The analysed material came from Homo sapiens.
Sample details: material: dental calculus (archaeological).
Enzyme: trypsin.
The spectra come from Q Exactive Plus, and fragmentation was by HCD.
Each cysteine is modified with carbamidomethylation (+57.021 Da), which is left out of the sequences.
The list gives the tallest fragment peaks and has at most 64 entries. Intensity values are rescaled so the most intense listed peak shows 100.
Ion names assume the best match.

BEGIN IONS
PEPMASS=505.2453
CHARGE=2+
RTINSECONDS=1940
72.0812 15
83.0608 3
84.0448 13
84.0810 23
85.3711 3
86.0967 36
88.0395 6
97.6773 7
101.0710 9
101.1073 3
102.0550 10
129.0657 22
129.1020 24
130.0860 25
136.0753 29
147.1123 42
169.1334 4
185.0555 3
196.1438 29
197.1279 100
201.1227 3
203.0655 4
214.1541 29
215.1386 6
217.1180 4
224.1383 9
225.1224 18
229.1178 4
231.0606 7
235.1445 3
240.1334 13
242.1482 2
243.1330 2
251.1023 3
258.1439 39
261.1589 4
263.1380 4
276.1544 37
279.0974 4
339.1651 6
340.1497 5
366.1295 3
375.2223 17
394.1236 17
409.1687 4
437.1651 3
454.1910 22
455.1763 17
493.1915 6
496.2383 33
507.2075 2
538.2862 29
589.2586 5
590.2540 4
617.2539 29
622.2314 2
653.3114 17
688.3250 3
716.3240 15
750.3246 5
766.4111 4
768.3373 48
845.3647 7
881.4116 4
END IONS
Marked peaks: 147.1123 [y1]; 276.1544 [y2]; 375.2223 [y3]; 538.2862 [y4]; 653.3114 [y5]; 768.3373 [y6]; 242.1482 [b2]; 129.1020 [y1-18]; 130.0860 [y1-17]; 258.1439 [y2-18]; 750.3246 [y6-18]; 224.1383 [b2-18]; 225.1224 [b2-17]; 339.1651 [b3-18]; 340.1497 [b3-17]; 454.1910 [b4-18]; 455.1763 [b4-17]; 617.2539 [b5-18]; 716.3240 [b6-18]; 845.3647 [b7-18]; 101.0710 [a1]; 214.1541 [a2]; 496.2383 [parent-18(2+)]; 201.1227 [internal IN(deam)-28]; 203.0655 [internal N(deam)D-28]; 229.1178 [internal IN(deam)]; 231.0606 [internal N(deam)D]; 235.1445 [internal YV-28]; 251.1023 [internal DY-28]; 263.1380 [internal YV]; 279.0974 [internal DY]; 394.1236 [internal N(deam)DY]; 493.1915 [internal N(deam)DYV]; 507.2075 [internal IN(deam)DY]; 72.0812 [Imm-V]; 84.0448 [Imm-E-18]; 84.0810 [Imm-K-17]; 86.0967 [Imm-L/I]; 88.0395 [Imm-D]; 101.1073 [Imm-K]; 102.0550 [Imm-E]; 136.0753 [Imm-Y]
Interpretation: QIN(deam)DYVEK - 99%
Modifications: deamidation on N3
Explained intensity: 75%
Protein match: Alpha-1-antitrypsin (SERPINA1, P01009)
Protein positions: 180-187
Organism: Homo sapiens
Precursor neutral mass: 1008.476 Da
Order not fixed by the main ion series: Q1-I2